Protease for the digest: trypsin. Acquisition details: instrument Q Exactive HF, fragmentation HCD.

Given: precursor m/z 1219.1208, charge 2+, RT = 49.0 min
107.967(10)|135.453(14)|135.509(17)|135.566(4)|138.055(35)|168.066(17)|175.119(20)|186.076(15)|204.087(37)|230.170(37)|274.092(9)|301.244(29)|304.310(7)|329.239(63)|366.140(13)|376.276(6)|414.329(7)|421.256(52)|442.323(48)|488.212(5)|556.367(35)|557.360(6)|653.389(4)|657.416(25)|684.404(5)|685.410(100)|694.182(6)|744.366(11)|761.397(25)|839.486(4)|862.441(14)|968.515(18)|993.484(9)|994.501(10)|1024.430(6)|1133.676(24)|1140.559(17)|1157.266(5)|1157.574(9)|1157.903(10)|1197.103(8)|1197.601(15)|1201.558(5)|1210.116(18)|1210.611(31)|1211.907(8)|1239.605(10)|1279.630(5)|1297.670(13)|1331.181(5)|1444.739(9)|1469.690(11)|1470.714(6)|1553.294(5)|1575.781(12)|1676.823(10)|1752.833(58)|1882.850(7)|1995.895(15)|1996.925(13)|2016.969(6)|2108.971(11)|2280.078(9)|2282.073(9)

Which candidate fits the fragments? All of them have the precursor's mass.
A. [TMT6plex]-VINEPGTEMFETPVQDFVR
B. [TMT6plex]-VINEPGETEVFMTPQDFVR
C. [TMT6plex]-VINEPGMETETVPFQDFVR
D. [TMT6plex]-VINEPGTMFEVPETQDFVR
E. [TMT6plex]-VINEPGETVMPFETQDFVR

B - [TMT6plex]-VINEPGETEVFMTPQDFVR.

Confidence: very strong, 99%
Matched peaks:
685.410 b(4)+
329.239 b(1)+
1752.833 y(15)+
421.256 y(3)+
442.323 b(2)+
230.170 tag ion
556.367 b(3)+
1210.611 parent-NH3++
301.244 a(1)+
657.416 a(4)+
761.397 y(6)+
175.119 y(1)+
968.515 b(7)+
1210.116 parent-H2O++
1140.559 y(9)+
1995.895 y(17)+
862.441 y(7)+
1297.670 b(10)+
1575.781 b(12)+
744.366 y(6)-NH3+
1469.690 y(12)+
2108.971 y(18)+
1239.605 y(10)+
1676.823 b(13)+
1444.739 b(11)+
993.484 y(8)+
414.329 a(2)+
2016.969 b(16)+
488.212 int. PQDF
839.486 b(6)+